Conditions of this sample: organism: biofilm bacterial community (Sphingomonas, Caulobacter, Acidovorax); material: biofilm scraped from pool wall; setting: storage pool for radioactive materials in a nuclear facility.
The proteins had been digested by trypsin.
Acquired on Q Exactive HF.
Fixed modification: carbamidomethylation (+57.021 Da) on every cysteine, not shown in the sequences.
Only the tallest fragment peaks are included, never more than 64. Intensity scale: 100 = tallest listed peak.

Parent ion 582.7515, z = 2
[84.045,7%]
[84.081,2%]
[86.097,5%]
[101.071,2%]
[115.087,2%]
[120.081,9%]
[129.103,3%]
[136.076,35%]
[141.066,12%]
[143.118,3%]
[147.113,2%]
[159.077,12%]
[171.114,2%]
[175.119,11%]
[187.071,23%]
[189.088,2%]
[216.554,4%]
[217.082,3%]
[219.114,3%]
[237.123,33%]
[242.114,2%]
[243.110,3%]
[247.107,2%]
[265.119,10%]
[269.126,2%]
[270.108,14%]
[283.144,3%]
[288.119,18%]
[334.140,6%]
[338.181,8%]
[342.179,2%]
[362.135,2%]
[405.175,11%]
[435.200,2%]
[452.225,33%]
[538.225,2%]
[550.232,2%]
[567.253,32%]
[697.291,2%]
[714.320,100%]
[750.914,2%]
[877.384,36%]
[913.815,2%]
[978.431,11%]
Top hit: ADTYFDNYR [high, 99%]
Mods: none | Calculated mass: 1163.4884 Da | Error: +0.1 ppm | Matched intensity: 83% | Cleavages seen: 7 of 8 | Observed mass: 1163.488 Da
Peaks accounted for: y1 = 175.119, y2 = 338.181, y3 = 452.225, y4 = 567.253, y5 = 714.320, y6 = 877.384, y7 = 978.431, b2 = 187.071, b3 = 288.119, y3-NH3 = 435.200, y5-NH3 = 697.291, y8-H2O++ = 538.225, b3-H2O = 270.108, a2 = 159.077, int. DT-CO = 189.088, int. DT = 217.082, int. TY-CO = 237.123, int. TY-H2O = 247.107, int. TY = 265.119, immonium F = 120.081, immonium Y = 136.076